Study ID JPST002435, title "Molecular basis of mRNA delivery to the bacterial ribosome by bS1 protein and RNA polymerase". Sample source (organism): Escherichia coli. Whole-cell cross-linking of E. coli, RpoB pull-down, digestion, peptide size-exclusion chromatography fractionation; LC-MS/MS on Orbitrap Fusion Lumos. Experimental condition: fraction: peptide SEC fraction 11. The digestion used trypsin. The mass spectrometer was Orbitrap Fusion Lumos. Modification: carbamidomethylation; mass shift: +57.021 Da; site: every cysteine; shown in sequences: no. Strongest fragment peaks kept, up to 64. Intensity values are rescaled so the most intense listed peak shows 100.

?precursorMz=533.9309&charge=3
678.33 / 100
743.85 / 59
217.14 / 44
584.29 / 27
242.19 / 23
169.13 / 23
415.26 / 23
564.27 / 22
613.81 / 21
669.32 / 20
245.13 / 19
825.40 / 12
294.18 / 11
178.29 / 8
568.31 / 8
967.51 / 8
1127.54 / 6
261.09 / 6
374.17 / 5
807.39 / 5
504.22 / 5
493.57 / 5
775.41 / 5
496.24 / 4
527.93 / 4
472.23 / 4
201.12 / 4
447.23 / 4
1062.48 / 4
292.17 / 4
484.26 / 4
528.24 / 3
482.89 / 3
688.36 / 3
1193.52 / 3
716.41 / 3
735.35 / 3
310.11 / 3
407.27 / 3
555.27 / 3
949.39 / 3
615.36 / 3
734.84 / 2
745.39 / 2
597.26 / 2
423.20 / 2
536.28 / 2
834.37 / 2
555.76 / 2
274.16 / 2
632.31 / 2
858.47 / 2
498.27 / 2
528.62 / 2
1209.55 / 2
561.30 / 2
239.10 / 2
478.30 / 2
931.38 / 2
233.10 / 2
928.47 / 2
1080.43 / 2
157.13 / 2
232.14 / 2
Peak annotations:
- 294.18: y_2
- 407.27: y_3
- 478.30: y_4
- 615.36: y_5
- 716.41: y_6
- 967.51: y_9
- 484.26: y_9(2+)
- 1127.54: y_10
- 564.27: y_10(2+)
- 613.81: y_11(2+)
- 678.33: y_12(2+)
- 743.85: y_13(2+)
- 496.24: y_13(3+)
- 245.13: b_2
- 374.17: b_3
- 1193.52: b_11
- 597.26: b_11(2+)
- 555.27: y_10-H2O(2+)
- 555.76: y_10-NH3(2+)
- 669.32: y_12-H2O(2+)
- 734.84: y_13-H2O(2+)
- 217.14: a_2
- 527.93: prec-H2O(3+)
- 233.10: internal ME-CO
- 261.09: internal ME
- 735.35: y_13-H2O(2+) iso1
Peptide: IMEVCGGHTHAIFK
Chance of being right: 99%
Also possible: none close
Formula: C70H110N20O19S2; Theoretical neutral mass: 1598.7698 Da; Mass error: +0.7 ppm; Intensity explained: 63%; Cleavages seen: 10 of 13; Source protein: Hydrogenase maturation factor HypD (hypD, P24192); Location: 37-50; Species: Escherichia coli; Observed mass: 1598.771 Da; Order taken from the database: G6-H8, F13-K14